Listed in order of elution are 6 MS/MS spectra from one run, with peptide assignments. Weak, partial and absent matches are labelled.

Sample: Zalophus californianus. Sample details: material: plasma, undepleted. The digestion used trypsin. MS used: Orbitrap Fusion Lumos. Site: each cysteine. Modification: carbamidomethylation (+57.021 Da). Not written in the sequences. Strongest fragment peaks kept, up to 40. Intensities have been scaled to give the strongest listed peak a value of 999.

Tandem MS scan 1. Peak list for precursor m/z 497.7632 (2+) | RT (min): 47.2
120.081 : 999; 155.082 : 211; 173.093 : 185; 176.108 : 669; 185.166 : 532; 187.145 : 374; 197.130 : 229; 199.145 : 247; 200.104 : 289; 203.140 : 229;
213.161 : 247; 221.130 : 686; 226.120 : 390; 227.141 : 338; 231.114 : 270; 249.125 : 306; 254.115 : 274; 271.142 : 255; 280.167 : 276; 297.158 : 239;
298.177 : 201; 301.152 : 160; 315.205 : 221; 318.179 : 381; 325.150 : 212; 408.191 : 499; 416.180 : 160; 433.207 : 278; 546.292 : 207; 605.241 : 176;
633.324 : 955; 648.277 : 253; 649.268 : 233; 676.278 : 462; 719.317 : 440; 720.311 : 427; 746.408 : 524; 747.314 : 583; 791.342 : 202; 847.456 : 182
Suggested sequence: none found

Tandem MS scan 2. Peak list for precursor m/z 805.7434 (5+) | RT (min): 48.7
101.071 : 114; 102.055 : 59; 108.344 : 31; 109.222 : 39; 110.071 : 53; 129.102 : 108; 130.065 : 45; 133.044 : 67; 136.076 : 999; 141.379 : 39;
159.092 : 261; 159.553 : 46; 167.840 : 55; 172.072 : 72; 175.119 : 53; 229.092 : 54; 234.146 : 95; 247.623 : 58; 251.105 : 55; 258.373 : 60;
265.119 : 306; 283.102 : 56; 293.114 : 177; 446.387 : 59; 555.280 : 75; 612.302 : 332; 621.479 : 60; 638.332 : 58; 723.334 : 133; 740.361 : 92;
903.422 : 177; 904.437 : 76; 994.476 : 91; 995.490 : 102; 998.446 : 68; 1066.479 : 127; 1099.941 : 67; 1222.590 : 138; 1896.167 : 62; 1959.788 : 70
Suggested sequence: YEGNCAEQDGSGWWMNKCHAGHLNGVYYQGGTYSK
Estimated probability: 60%
Peak annotations: {"136.076": "imm. Y", "612.302": "y6", "265.119": "a2", "159.092": "imm. W", "293.114": "b2", "903.422": "y8", "1222.590": "y11", "723.334": "y7-NH3", "1066.479": "y9", "101.071": "imm. Q", "129.102": "y1-H2O", "234.146": "y2", "740.361": "y7", "555.280": "y5", "172.072": "internal GN", "133.044": "imm. C(cam)", "102.055": "imm. E", "251.105": "internal YS", "110.071": "imm. H"}

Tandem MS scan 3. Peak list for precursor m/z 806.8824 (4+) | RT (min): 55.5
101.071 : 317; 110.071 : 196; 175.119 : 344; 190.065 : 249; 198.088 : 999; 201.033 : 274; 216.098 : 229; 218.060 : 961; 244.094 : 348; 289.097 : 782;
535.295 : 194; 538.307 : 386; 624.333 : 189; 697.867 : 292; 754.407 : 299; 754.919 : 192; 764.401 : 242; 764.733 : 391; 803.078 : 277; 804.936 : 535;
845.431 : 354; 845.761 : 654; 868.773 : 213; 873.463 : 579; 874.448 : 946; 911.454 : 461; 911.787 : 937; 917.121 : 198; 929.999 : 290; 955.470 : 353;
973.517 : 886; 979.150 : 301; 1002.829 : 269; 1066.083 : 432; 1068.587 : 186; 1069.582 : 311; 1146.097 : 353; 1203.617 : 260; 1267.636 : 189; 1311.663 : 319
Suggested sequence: unknown

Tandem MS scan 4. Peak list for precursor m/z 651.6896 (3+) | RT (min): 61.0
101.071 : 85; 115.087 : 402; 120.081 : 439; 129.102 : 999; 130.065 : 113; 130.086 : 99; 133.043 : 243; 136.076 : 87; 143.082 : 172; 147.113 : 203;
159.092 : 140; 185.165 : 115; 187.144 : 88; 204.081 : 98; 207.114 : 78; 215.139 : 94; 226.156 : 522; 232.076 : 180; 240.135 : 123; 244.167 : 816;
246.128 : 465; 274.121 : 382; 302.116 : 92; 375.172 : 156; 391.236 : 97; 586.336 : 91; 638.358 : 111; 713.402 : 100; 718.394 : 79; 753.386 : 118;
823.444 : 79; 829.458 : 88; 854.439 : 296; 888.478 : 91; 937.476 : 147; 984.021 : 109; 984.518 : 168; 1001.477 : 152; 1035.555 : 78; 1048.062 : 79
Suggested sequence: not identified

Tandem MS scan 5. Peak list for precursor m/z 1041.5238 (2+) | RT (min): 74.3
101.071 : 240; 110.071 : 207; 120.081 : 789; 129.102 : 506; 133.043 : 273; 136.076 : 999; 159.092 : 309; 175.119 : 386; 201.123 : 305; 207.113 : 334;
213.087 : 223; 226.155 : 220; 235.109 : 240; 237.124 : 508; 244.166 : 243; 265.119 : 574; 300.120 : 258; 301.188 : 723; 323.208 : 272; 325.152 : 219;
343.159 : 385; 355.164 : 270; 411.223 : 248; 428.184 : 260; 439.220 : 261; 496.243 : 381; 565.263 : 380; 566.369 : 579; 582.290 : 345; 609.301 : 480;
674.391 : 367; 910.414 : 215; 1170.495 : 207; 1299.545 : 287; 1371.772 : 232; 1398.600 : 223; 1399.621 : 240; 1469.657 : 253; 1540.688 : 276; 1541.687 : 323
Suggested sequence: unassigned

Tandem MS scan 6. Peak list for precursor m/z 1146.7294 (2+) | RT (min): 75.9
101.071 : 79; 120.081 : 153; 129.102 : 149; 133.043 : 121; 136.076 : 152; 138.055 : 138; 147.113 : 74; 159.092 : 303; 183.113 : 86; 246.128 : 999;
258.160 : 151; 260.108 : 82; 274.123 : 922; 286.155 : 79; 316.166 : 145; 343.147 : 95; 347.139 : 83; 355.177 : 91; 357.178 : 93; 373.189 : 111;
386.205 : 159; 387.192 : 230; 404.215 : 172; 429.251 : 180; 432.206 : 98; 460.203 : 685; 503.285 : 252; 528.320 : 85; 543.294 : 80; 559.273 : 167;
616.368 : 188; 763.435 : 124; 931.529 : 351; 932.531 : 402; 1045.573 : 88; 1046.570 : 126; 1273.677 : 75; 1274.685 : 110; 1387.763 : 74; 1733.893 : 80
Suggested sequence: unidentified
Part of the spectrum fits: CIWVSMQLDLNPAFLVQEK, 2+, precursor 1146.08. Ions: y1 147.113, b2 274.123, y3 404.215, b3 460.203, y4 503.285, b4 559.273, y5 616.368, y6 763.435, y8 931.529, y9 1045.573, y11 1273.677